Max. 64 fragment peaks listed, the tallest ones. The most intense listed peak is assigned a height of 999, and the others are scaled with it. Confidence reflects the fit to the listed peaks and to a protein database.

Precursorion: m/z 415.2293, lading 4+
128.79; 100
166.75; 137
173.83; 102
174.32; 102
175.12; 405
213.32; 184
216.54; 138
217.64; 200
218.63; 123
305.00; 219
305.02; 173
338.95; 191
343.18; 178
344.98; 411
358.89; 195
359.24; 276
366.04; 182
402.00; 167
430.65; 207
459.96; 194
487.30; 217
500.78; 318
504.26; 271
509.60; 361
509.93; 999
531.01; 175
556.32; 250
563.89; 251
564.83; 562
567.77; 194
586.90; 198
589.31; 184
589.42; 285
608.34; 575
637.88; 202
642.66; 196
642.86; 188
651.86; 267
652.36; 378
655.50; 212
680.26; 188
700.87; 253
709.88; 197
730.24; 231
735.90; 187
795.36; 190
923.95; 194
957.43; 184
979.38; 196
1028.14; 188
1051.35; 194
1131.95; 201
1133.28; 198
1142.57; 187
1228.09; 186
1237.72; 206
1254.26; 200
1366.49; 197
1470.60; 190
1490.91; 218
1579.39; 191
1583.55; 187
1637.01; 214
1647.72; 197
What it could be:
1. LQNSSKDRELQALR: confident
Mods: none
Chemical formula: C68H120N24O24
Error: -1.6 ppm
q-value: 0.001
Protein: Kinesin-like protein KIF1C (KIF1C, O43896)
Residues: 849-862
Stretches of unproven order: L1-N3, D7-L10, A12-L13
Annotation: 175.12 [y1 +R]; 359.24 [y3 +AL]; 487.30 [y4 +Q]; 500.78 [y8^2+]; 564.83 [y9^2+ +K]; 608.34 [y10^2+ +S]; 651.86 [y11^2+ +S]; 556.32 [y9-NH3^2+]; 642.86 [y11-H2O^2+]; 652.36 [y11^2+ iso1]

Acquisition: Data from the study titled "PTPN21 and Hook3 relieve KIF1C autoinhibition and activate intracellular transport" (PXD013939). The sample originates from Homo sapiens. Experimental condition: material: purified recombinant KIF1C-GFP; treatment: none (KIF1C alone); salt: 150 mM NaCl. The protease used was trypsin. Tandem mass spectra were obtained on Orbitrap Fusion.